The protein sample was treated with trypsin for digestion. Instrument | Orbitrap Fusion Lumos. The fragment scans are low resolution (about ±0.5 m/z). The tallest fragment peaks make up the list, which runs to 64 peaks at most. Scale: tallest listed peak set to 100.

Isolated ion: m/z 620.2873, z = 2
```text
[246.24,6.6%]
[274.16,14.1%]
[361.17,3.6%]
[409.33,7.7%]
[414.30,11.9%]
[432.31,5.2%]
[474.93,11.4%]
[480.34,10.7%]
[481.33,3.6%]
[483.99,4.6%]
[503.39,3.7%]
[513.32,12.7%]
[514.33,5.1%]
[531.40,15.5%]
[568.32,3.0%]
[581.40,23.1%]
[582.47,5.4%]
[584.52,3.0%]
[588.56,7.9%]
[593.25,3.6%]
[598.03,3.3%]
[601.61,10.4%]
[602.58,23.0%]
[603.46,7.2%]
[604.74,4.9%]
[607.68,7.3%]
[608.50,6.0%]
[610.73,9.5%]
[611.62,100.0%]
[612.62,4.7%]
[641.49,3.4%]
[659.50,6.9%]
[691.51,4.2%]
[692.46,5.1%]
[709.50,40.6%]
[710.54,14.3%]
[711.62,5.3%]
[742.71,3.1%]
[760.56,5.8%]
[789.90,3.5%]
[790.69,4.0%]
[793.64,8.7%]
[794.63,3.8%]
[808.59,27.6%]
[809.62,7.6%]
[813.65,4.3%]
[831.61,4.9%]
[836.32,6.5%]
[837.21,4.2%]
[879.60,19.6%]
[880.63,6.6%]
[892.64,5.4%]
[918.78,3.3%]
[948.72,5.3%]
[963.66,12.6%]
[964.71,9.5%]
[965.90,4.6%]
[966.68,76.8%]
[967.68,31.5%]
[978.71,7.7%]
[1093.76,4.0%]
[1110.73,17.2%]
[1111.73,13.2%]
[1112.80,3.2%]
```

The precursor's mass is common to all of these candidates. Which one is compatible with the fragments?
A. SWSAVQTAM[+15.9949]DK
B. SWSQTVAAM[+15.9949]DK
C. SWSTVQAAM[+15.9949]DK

Choose A, SWSAVQTAM[+15.9949]DK. b and y ions matched to peaks: 17 for A, 11 for B and 11 for C.

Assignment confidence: 99%
Identified fragments: a(2) at 246.24, b(2) at 274.16, b(3) at 361.17, y(3) at 409.33, b(4)-H2O at 414.30, b(4) at 432.31, y(9)-H2O++ at 474.93, y(4) at 480.34, y(4) iso1 at 481.33, y(9)++ at 483.99, a(5) at 503.39, b(5)-H2O at 513.32, b(5)-H2O iso1 at 514.33, b(5) at 531.40, y(5) at 581.40, y(5) iso1 at 582.47, parent-H2O++ at 611.62, b(6)-H2O at 641.49, b(6) at 659.50, y(6)-H2O at 691.51, y(6)-NH3 at 692.46, y(6) at 709.50, y(6) iso1 at 710.54, b(7) at 760.56, y(7) at 808.59, y(7) iso1 at 809.62, b(8) at 831.61, y(8) at 879.60, y(8) iso1 at 880.63, y(9) at 966.68, y(9) iso1 at 967.68, b(9) at 978.71